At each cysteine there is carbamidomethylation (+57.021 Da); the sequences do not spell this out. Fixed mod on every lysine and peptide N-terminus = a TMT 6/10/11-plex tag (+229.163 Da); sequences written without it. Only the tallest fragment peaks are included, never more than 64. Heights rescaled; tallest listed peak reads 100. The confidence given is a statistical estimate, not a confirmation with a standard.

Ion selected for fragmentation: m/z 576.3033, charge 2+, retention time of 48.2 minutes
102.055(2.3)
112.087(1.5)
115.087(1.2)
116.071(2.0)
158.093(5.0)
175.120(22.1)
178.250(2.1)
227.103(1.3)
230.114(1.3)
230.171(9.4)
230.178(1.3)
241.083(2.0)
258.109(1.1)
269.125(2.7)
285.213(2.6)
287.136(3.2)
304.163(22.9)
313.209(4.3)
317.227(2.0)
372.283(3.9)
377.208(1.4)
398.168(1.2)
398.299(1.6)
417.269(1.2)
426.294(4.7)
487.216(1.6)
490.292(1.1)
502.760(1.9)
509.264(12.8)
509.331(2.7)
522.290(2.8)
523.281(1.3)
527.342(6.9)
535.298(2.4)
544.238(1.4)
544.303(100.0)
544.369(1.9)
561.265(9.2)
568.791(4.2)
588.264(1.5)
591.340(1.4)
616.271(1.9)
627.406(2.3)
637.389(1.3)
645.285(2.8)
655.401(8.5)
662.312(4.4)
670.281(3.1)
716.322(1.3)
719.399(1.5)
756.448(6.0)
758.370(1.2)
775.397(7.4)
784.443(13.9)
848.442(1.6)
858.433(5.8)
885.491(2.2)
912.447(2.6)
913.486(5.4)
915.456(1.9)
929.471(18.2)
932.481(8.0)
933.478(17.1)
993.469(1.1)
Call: M[Oxidation]LTQEER (confidence 0.99)
Molecular formula: C44[13C]4H83N12[15N]O17S | Precursor mass error: +5.7 ppm | Cleavages seen: 6 of 6 | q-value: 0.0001
Peak identities: [(175.120, "y1"), (304.163, "y2"), (561.265, "y4"), (662.312, "y5"), (775.397, "y6"), (377.208, "b1"), (490.292, "b2"), (591.340, "b3"), (719.399, "b4"), (848.442, "b5"), (158.093, "y1-NH3"), (287.136, "y2-NH3"), (544.238, "y4-NH3"), (645.285, "y5-NH3"), (758.370, "y6-NH3"), (426.294, "b2-CH4SO"), (527.342, "b3-CH4SO"), (655.401, "b4-CH4SO"), (784.443, "b5-CH4SO"), (913.486, "b6-CH4SO"), (544.303, "parent-CH4SO(2+)"), (102.055, "imm E"), (112.087, "imm R-NH3"), (230.171, "cleaved tag")]

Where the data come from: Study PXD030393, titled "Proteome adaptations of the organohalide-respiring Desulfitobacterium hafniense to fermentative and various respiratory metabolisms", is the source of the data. Species of origin: Desulfitobacterium hafniense DCB-2. Conditions of this sample: strain: DCB-2; material: cells; extract: OFF-Gel peptide fraction; fraction: 01. The proteins had been digested by trypsin. Instrument used: Orbitrap Fusion Lumos. Fragmentation used: HCD.